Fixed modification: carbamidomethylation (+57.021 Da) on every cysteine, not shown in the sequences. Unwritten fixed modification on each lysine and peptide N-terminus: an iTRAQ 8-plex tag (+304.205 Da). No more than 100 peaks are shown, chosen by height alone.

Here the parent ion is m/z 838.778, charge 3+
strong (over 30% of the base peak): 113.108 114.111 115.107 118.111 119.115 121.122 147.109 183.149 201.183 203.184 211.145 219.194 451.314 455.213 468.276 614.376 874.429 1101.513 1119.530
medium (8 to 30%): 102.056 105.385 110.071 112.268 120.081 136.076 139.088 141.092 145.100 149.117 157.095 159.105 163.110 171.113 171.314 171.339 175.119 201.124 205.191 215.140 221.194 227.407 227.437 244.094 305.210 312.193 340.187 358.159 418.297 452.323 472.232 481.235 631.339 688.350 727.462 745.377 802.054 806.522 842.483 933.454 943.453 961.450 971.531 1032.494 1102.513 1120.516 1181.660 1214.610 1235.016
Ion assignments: 451.314 y1, 614.376 y2, 727.462 y3, 842.483 y4, 971.531 y5, 1181.660 y7, 468.276 b1, 631.339 b2, 688.350 b3, 745.377 b4, 874.429 b5, 961.450 b6, 1032.494 b7, 1119.530 b8, 943.453 b6-H2O, 1101.513 b8-H2O, 1214.610 b9-H2O, 933.454 a6, 183.149 internal-PL-CO, 201.124 internal-SI, 211.145 internal-PL, 340.187 internal-PLE, 358.159 internal-LED, 455.213 internal-PLED, 102.056 imm. E, 136.076 imm. Y, 305.210 cleaved tag, 113.108 tag reporter, 114.111 tag reporter, 115.107 tag reporter, 118.111 tag reporter, 119.115 tag reporter, 121.122 tag reporter, 1102.513 b8-H2O isotope
Hits:
1. YYGGESASITPLEDLYK	near certain
PTMs: only the fixed ones; Formula: C101[13C]14H176N24[15N]2O36; Monoisotopic mass: 2513.3151 Da; Matched intensity: 70%; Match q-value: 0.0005; Measured neutral mass: 2513.312 Da; Order not fixed by the main ion series: I9-T10, P11-L12

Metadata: The sample analysed here came from Capra hircus. Experimental condition: strain: Anhui white goat; material: ovary; itraq mix: prepubertal and pubertal ovaries. Protein digestion was performed with trypsin. What were the spectra measured on? Q Exactive HF.